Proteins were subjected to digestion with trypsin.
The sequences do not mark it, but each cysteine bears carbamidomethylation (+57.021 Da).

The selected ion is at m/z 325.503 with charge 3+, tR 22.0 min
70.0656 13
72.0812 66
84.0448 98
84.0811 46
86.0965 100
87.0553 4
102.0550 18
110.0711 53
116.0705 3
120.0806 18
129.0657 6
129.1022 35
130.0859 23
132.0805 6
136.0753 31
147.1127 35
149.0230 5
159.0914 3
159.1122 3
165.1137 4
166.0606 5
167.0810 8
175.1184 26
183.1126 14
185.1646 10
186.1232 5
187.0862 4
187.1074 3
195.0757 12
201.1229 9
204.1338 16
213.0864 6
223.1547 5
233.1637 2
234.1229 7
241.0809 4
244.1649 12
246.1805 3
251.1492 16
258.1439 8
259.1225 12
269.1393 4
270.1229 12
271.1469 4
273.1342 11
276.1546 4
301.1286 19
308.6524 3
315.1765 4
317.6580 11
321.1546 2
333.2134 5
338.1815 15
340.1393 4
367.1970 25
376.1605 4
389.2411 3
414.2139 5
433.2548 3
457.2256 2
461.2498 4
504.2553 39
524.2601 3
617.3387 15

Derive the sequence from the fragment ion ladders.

The precursor at m/z 325.503 with charge 3+ has a neutral mass of 973.487 Da.

The y series goes from the C-terminus, and its starting value is water plus a proton (19.018):
y1 147.1127: +128.0949 = K
y2 204.1338: +57.0211 = G
y3 367.1970: +163.0632 = Y
y4 504.2553: +137.0583 = H
y5 617.3387: +113.0834 = L/I
The last y ion falls 357.16 short of MH+, which corresponds to a gap that this step does not resolve

The steps fix (357.16 Da)LHYGK, where a mass stands for residues that they leave open. Mass does not tell L from I, so L stands for either.

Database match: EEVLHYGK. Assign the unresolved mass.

357.16: EEV, 357.154 by calculation
The whole peptide comes to 973.487 Da, against 973.487 measured.

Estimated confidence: very high
Peaks accounted for:
immonium L/I: 86.0965
immonium E-18: 84.0448
immonium V: 72.0812
immonium H: 110.0711
immonium K-17: 84.0811
y4: 504.2553
y1: 147.1127
y1-18: 129.1022
immonium Y: 136.0753
y3: 367.1970
y1-17: 130.0859
int HY: 301.1286
a1: 102.0550
int LH: 251.1492
y2: 204.1338
y5: 617.3387
int HY-28: 273.1342
int LHY: 414.2139
int LH-28: 223.1547
y2-18: 186.1232
b2-18: 241.0809
y2-17: 187.1074